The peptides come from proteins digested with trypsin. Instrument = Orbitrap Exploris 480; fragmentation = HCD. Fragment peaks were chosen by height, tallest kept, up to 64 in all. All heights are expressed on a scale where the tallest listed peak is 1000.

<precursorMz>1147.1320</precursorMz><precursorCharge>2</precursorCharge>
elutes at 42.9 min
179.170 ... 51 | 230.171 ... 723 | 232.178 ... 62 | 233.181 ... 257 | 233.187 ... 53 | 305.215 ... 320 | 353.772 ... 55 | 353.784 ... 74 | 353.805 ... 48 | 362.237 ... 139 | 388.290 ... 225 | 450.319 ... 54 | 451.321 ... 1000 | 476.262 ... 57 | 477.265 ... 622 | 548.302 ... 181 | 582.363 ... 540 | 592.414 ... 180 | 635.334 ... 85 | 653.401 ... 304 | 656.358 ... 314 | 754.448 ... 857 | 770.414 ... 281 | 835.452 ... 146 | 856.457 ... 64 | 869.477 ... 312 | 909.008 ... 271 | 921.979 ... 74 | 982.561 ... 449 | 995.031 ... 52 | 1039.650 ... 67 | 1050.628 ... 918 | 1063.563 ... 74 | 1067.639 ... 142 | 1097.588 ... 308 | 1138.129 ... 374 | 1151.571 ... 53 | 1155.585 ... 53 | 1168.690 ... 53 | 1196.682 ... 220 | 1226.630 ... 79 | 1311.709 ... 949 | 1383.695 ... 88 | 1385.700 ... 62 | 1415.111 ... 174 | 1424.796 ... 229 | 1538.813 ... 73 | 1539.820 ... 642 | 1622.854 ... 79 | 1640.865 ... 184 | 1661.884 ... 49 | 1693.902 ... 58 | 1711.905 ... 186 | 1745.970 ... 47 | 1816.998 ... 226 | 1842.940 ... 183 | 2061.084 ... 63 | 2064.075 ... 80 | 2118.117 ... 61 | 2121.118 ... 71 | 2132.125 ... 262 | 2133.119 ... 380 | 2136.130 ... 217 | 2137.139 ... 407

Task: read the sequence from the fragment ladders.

Taking the precursor at m/z 1147.1320 with its charge of 2+, we get a neutral mass of 2292.249 Da.

The y ions, taken from the C-terminus, build up from water plus a proton (19.018):
y1 451.321: +432.303 = K(+304.21)
y2 582.363: +131.042 = M
y3 653.401: +71.038 = A
y4 754.448: +101.047 = T
y5 869.477: +115.029 = D
y6 982.561: +113.084 = L/I
y7 1097.588: +115.027 = D
y8 1226.630: +129.042 = E
y10 1745.970: +519.340 = tentatively K(+304.21) + S, order unknown
y11 1816.998: +71.028 = A
From: last y ion; to: whole peptide (MH+); difference: 476.26 = tentatively D + G, after taking off the terminal +304.21, order unknown

b ladder as read from the N-terminus, with a proton (1.007) as the base:
b1 362.237: +361.230 = G with the terminal +304.21
b2 477.265: +115.028 = D
b3 548.302: +71.037 = A
b4 635.334: +87.032 = S
b5 1067.639: +432.305 = K(+304.21)
b6 1196.682: +129.043 = E
b7 1311.709: +115.027 = D
b8 1424.796: +113.087 = L/I
b9 1539.820: +115.024 = D
b10 1640.865: +101.045 = T
b11 1711.905: +71.040 = A
b12 1842.940: +131.035 = M
Last b ion to whole peptide (MH+, less water): 432.31 = K(+304.21)

Match: [+304.2071]-GDASK[+304.2071]EDIDTAMK[+304.2071], calculated mass 2292.245 Da. The masses do not tell L from I, so that choice is not read from the ladders.

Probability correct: 0.99
Peaks accounted for: [(305.215, "tag ion"), (362.237, "b1+"), (451.321, "y1+"), (477.265, "b2+"), (548.302, "b3+"), (582.363, "y2+"), (635.334, "b4+"), (653.401, "y3+"), (656.358, "b7++"), (754.448, "y4+"), (770.414, "b9++"), (856.457, "b11++"), (869.477, "y5+"), (909.008, "y11++"), (921.979, "b12++"), (982.561, "y6+"), (1039.650, "a5+"), (1067.639, "b5+"), (1097.588, "y7+"), (1138.129, "precursor-H2O++"), (1168.690, "a6+"), (1196.682, "b6+"), (1226.630, "y8+"), (1311.709, "b7+"), (1424.796, "b8+"), (1539.820, "b9+"), (1622.854, "b10-H2O+"), (1640.865, "b10+"), (1693.902, "b11-H2O+"), (1711.905, "b11+"), (1745.970, "y10+"), (1816.998, "y11+"), (1842.940, "b12+")]